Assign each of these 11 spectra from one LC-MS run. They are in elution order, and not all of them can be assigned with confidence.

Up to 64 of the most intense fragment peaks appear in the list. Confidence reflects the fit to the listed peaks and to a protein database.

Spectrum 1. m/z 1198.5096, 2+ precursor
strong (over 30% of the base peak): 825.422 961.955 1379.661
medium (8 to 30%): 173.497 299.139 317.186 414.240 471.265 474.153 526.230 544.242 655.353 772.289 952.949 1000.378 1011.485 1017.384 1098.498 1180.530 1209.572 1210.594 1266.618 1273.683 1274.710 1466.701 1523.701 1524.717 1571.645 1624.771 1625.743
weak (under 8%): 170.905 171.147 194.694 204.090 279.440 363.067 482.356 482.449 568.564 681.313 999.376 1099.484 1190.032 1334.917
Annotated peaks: 825.422: y9 | 1379.661: y15 | 961.955: y21++ | 952.949: y21-H2O++ | 1017.384: b11 | 414.240: y4 | 1524.717: y17 isotope | 471.265: y5 | 1571.645: b17 | 1523.701: y17 | 772.289: b8 | 1011.485: y11 | 1624.771: y18 | 1209.572: y13 | 474.153: b5 | 299.139: internal-P[Oxidation]GQ | 317.186: y3 | 1466.701: y16 | 1266.618: y14 | 544.242: internal-P[Oxidation]GQTGS | 1000.378: b11-NH3 | 655.353: y7 | 1190.032: precursor-NH3++ | 999.376: b11-H2O
Top candidate: GDDGEP[Oxidation]GQTGSP[Oxidation]GPTGEP[Oxidation]GPSGPP[Oxidation]GK [0.70]

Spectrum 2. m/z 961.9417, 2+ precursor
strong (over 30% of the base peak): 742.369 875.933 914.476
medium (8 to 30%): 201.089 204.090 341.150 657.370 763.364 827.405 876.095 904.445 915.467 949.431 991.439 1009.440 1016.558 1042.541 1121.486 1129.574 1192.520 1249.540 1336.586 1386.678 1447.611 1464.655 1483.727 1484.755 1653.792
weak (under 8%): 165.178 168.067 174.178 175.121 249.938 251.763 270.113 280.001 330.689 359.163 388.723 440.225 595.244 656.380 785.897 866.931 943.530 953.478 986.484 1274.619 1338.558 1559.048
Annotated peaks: 875.933: y20++ | 742.369: y17++ | 914.476: y10 | 657.370: y7 | 1653.792: y19 | 1483.727: y17 | 1129.574: y13 | 1386.678: y16 | 827.405: y19++ | 201.089: internal-SP[Oxidation] | 904.445: y21++ | 1042.541: y12 | 1009.440: b12 | 270.113: b3 | 866.931: y20-H2O++
Top candidate: DGPP[Oxidation]GPP[Oxidation]GSSGAP[Oxidation]GSP[Oxidation]GVSGPK [0.35]

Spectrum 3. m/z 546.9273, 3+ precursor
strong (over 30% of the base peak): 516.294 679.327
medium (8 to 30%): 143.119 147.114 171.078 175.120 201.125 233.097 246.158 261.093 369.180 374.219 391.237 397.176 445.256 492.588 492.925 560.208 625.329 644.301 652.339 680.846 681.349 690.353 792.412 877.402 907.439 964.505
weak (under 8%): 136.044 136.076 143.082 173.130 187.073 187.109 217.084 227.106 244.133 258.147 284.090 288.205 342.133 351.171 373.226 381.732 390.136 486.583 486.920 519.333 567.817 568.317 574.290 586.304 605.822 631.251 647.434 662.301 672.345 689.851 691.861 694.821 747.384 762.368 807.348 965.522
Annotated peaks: 233.097: a2 | 391.237: y3 | 492.925: y13+++ isotope | 261.093: b2 | 147.114: y1 | 681.349: y12-H2O++ isotope | 492.588: y13+++ | 625.329: y11++ | 690.353: y12++ isotope | 680.846: y12-H2O++ | 568.317: y10++ isotope | 519.333: y4 | 689.851: y12++ | 647.434: y5 | 373.226: y3-H2O | 381.732: y6++ | 567.817: y10++ | 390.136: b3 | 136.044: a1
Top candidate: M[Dioxidation]PEDGLSDDKKPFK [0.85]

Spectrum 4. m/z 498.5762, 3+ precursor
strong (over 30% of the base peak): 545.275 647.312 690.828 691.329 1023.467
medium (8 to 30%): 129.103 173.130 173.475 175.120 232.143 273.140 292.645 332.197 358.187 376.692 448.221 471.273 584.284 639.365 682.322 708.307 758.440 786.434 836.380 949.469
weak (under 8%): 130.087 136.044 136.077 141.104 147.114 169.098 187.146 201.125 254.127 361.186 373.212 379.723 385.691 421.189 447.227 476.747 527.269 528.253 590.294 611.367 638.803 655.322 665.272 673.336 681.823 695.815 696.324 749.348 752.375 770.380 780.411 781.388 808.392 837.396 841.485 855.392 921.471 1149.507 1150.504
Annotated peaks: 691.329: y12++ isotope | 690.828: y12++ | 545.275: y5 | 647.312: y11++ | 1023.467: y9 | 232.143: y2 | 786.434: b7 | 448.221: y4 | 273.140: y5++ | 758.440: a7 | 708.307: y6 | 358.187: internal-SNR | 175.120: y1 | 639.365: b6 | 173.130: a2 | 949.469: b8 | 471.273: b4 | 682.322: y12-NH3++ | 611.367: a6 | 638.803: y11-NH3++ | 681.823: y12-H2O++ | 169.098: internal-PA | 590.294: y10++ | 201.125: b2 | 528.253: y5-NH3 | 361.186: y3 | 527.269: y5-H2O | 921.471: a8 | 141.104: internal-PA-CO
Top candidate: LSNRPAFM[Dioxidation]PSEGR [0.90]

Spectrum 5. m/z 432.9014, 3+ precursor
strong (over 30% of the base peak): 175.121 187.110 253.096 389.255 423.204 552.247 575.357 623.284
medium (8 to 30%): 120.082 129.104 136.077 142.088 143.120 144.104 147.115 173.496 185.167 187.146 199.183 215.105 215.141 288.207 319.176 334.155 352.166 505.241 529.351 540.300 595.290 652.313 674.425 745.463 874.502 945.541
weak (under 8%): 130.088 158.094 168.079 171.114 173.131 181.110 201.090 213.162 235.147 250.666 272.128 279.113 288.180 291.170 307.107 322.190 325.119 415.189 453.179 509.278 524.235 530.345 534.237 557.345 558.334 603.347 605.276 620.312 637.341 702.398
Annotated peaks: 575.357: y4 | 389.255: y3 | 187.110: internal-DV-CO | 175.121: y1 | 552.247: b5 | 623.284: b6 | 253.096: b2 | 423.204: b4 | 352.166: b3 | 674.425: y5 | 745.463: y6 | 334.155: b3-H2O | 143.120: internal-VA-CO | 288.207: y2 | 595.290: a6 | 187.146: internal-TL-CO | 945.541: y8 | 215.105: internal-DV | 874.502: y7 | 215.141: internal-TL | 158.094: y1-NH3 | 415.189: internal-DVAE | 557.345: y4-H2O | 201.090: internal-AE | 171.114: internal-VA | 534.237: b5-H2O | 288.180: y4++ | 605.276: b6-H2O | 272.128: internal-AEA | 558.334: y4-NH3
Top candidate: HDVAEAVK[Carboxymethyl]TLR [0.75]

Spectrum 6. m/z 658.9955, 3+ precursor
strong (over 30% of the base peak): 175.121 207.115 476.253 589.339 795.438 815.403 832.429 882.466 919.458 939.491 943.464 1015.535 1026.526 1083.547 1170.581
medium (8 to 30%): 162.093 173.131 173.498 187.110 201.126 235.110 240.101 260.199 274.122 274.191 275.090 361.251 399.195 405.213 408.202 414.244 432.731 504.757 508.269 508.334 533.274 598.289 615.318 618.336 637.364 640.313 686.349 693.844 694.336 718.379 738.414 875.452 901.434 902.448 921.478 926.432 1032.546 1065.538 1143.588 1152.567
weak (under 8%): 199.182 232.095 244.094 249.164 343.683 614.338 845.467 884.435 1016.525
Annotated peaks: 919.458: y8 | 832.429: y7 | 589.339: y5 | 175.121: y1 | 476.253: y4 | 1015.535: y9-NH3 | 943.464: b8 | 815.403: b7 | 718.379: y6 | 686.349: b6 | 508.269: y9-NH3++ | 1032.546: y9 | 405.213: y3 | 902.448: y8-NH3 | 615.318: b5 | 598.289: b5-NH3 | 408.202: b7++ | 926.432: b8-NH3 | 1143.588: b10 | 399.195: b7-H2O++ | 901.434: y8-H2O | 693.844: b12++ | 343.683: b6++
Top candidate: K[Carboxymethyl]ATQQAEQLSNELATER [0.75]

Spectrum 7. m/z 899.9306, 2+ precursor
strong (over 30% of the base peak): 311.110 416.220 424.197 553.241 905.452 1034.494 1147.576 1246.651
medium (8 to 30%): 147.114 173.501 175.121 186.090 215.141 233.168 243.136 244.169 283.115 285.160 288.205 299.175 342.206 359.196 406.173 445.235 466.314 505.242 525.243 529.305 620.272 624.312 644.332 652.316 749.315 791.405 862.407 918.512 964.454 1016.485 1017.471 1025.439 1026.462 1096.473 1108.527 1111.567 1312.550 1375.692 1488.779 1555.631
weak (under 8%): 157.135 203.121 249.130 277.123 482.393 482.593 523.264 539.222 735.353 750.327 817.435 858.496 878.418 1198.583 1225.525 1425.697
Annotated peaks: 311.110: b2 | 1147.576: y10 | 416.220: y4 | 1034.494: y9 | 1246.651: y11 | 424.197: b3 | 553.241: b4 | 905.452: y8 | 529.305: y5 | 283.115: a2 | 1488.779: y13 | 505.242: internal-M[Dioxidation]LEV | 1375.692: y12 | 243.136: internal-LE | 342.206: internal-LEV | 406.173: internal-M[Dioxidation]LE | 791.405: y7 | 644.332: y6 | 652.316: b5 | 525.243: a4 | 1016.485: y9-H2O | 624.312: a5 | 359.196: y3 | 215.141: internal-LE-CO | 147.114: y1 | 1017.471: y9-NH3
Top candidate: FM[Dioxidation]LEVIENFDIGPDK [0.90]

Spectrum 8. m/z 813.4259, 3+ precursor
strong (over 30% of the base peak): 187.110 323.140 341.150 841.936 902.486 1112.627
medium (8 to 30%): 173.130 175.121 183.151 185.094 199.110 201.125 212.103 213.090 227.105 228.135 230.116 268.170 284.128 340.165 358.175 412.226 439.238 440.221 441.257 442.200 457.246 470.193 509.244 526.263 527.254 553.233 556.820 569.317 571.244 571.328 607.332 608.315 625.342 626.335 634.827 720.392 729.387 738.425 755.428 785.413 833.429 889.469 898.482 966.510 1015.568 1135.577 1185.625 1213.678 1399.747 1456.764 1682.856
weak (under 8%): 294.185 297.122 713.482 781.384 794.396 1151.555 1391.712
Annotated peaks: 1112.627: y8 | 841.936: y14++ | 341.150: b3-NH3 | 902.486: y6 | 187.110: internal-VS | 738.425: b7-H2O | 607.332: y9++ | 1213.678: y9 | 755.428: y5 | 1682.856: y14 | 625.342: b6-H2O | 1456.764: y12 | 898.482: y15++ | 227.105: internal-PE | 556.820: y8++ | 470.193: internal-PEGGE | 440.221: b4-NH3 | 569.317: y4 | 230.116: b2 | 199.110: internal-TP | 1015.568: y7 | 571.244: internal-PEGGET | 833.429: y14-NH3++ | 358.175: b3 | 439.238: b4-H2O | 527.254: b5-NH3 | 1399.747: y11 | 340.165: b3-H2O | 284.128: internal-PEG | 213.090: b2-NH3 | 889.469: y15-H2O++ | 457.246: b4 | 228.135: internal-QV | 526.263: b5-H2O | 441.257: y3 | 212.103: b2-H2O | 294.185: y2
Top candidate: QTQVSVLPEGGETPLFK[Carboxymethyl]QFFK [0.75]

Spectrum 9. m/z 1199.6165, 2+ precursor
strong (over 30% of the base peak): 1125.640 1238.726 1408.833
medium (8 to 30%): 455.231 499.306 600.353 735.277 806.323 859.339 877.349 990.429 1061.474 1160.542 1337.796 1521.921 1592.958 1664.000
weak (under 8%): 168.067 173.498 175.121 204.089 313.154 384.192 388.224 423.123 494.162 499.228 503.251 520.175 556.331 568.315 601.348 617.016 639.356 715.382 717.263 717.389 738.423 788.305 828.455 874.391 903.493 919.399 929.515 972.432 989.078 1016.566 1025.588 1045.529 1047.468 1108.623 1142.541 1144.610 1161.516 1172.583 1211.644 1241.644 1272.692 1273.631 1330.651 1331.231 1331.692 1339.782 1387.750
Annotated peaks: 1125.640: y10 | 1238.726: y11 | 1408.833: y13 | 1337.796: y12 | 600.353: y5 | 1521.921: y14 | 877.349: b10 | 1592.958: y15 | 990.429: b11 | 1160.542: b13 | 455.231: internal-PSGAAA | 1664.000: y16 | 1061.474: b12 | 499.306: y4 | 859.339: b10-H2O | 735.277: b8 | 788.305: b9-H2O | 715.382: y6 | 929.515: y8 | 972.432: b11-H2O | 1273.631: b14 | 384.192: internal-PSGAA | 313.154: internal-PSGA | 175.121: y1 | 1142.541: b13-H2O | 423.123: b4 | 717.263: b8-H2O | 520.175: b5 | 1108.623: y10-NH3
Top candidate: DSGM[Dioxidation]PSGAAAIAVLPVTLDTPLNR [0.85]

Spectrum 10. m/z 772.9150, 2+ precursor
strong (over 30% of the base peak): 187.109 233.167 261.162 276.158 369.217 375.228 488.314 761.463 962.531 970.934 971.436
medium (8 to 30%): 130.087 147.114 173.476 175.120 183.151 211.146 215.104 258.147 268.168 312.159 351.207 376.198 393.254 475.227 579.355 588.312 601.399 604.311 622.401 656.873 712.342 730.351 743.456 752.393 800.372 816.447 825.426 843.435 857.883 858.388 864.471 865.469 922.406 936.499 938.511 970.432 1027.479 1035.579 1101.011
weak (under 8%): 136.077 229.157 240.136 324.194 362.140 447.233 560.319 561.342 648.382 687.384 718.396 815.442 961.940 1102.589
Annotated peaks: 375.228: y3 | 488.314: y4 | 962.531: y8 | 276.158: y2 | 187.109: a2 | 369.217: internal-PLGT | 258.147: y2-H2O | 475.227: internal-PLC[Trioxidation]I | 147.114: y1 | 601.399: y5 | 588.312: internal-PLC[Trioxidation]II | 579.355: internal-PLGTPL | 312.159: b3 | 268.168: internal-PLG | 752.393: y6 | 130.087: y1-NH3 | 215.104: b2 | 656.873: y12-H2O++ | 687.384: internal-PLC[Trioxidation]IIV | 362.140: internal-PLC[Trioxidation] | 1102.589: y10-H2O
Top candidate: DVPLGTPLC[Trioxidation]IIVEK [0.90]

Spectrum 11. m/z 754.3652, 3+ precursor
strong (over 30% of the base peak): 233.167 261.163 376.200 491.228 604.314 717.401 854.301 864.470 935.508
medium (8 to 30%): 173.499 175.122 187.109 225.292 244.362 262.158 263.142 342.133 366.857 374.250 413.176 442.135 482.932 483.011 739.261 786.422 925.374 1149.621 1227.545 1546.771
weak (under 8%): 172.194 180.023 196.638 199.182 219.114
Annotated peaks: 604.314: y5 | 935.508: y8 | 864.470: y7 | 717.401: y6 | 261.163: b2 | 491.228: y4 | 376.200: y3 | 233.167: a2 | 1227.545: b10 | 374.250: b3 | 262.158: y2 | 175.122: y1
Top candidate: IFLP[Oxidation]EDAYM[Oxidation]DVAFLLDNSR [0.65]

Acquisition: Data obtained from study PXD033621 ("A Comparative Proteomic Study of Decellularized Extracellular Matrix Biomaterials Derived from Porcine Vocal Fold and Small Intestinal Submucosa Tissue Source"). The specimen is from Sus scrofa. Sample details: material: small intestinal submucosa; treatment: decellularized (commercial). Peptides were generated by digestion with trypsin. Analysis was carried out on Orbitrap Fusion.